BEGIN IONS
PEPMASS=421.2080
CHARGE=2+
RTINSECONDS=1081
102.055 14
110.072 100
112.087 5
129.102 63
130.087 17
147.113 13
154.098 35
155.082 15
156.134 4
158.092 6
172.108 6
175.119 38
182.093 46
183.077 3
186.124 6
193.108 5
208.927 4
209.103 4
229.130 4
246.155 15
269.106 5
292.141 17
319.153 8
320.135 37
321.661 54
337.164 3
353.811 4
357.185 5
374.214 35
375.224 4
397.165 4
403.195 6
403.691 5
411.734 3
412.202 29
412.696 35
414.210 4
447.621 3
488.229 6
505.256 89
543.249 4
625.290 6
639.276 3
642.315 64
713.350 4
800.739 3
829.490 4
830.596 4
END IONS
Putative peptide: QAHMQAR (high)
Modifications: none | Calculated monoisotopic mass: 840.4025 Da | Bonds covered: 6 of 6 | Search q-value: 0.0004 | Protein match: Dipeptidyl peptidase 3 (DPP3, Q9NY33) | Order not shown by the fragments: none
Ions assigned: 175.119 -> y1; 246.155 -> y2; 374.214 -> y3; 505.256 -> y4; 642.315 -> y5; 321.661 -> y5++; 713.350 -> y6; 357.185 -> y6++; 337.164 -> b3; 158.092 -> y1-NH3; 229.130 -> y2-NH3; 488.229 -> y4-NH3; 625.290 -> y5-NH3; 182.093 -> b2-H2O; 183.077 -> b2-NH3; 319.153 -> b3-H2O; 320.135 -> b3-NH3; 172.108 -> a2; 412.202 -> prec-H2O++; 412.696 -> prec-NH3++; 209.103 -> internal AH; 269.106 -> internal HM; 397.165 -> internal HMQ; 110.072 -> H immonium; 112.087 -> R-NH3 immonium

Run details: The sample was prepared from Homo sapiens. Conditions of this sample: run type: fraction series; material: kidney cortex biopsy, pooled; fraction: gel slice 10. Peptides were produced with trypsin as the protease. The data come from Q Exactive HF.